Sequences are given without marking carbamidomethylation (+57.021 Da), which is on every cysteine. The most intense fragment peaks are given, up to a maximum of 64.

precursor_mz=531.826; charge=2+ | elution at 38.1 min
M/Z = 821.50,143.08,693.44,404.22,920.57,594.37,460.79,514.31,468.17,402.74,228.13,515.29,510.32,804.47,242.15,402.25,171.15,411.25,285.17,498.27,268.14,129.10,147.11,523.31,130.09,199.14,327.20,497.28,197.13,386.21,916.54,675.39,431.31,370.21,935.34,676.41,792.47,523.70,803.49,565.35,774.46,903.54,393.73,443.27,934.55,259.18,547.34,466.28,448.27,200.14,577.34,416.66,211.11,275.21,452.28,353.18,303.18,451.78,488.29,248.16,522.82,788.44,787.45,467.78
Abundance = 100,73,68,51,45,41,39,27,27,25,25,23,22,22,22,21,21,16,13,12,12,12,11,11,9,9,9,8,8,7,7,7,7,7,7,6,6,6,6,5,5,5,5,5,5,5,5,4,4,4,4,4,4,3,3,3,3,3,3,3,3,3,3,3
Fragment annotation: 147.11 [y1 +K], 275.21 [y2 +K], 431.31 [y3 +R], 594.37 [y4 +Y], 693.44 [y5 +V], 821.50 [y6 +Q], 411.25 [y6^2+], 920.57 [y7 +V], 460.79 [y7^2+], 143.08 [b1 +(carb)-V], 242.15 [b2 +V], 370.21 [b3 +Q], 788.44 [b6 +VYR], 916.54 [b7 +K], 129.10 [y1-H2O], 130.09 [y1-NH3], 577.34 [y4-NH3], 676.41 [y5-NH3], 804.47 [y6-NH3], 402.74 [y6-NH3^2+], 903.54 [y7-NH3], 452.28 [y7-NH3^2+], 353.18 [b3-NH3], 386.21 [b6-NH3^2+], 522.82 [p-H2O^2+], 523.31 [p-NH3^2+], 200.14 [int(VQ-CO)], 228.13 [int(VQ)], 327.20 [int(VQV)], 448.27 [int(YRK)]
Likeliest peptide: (carb)-VVQVYRKK
Est. probability: 80%
Not ruled out: something else - 20%
Neutral mass: 1061.637 Da

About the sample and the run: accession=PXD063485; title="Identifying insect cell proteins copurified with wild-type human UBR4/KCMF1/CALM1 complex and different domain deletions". The sample is from Trichoplusia ni. Experimental condition: strain: High Five cells; material: purified recombinant human UBR4/KCMF1/CALM1 complex with copurified insect proteins; extract: HisTrap affinity and size-exclusion purification. The digesting enzyme was trypsin. Spectra were acquired by HCD fragmentation; the instrument was Orbitrap Exploris 480.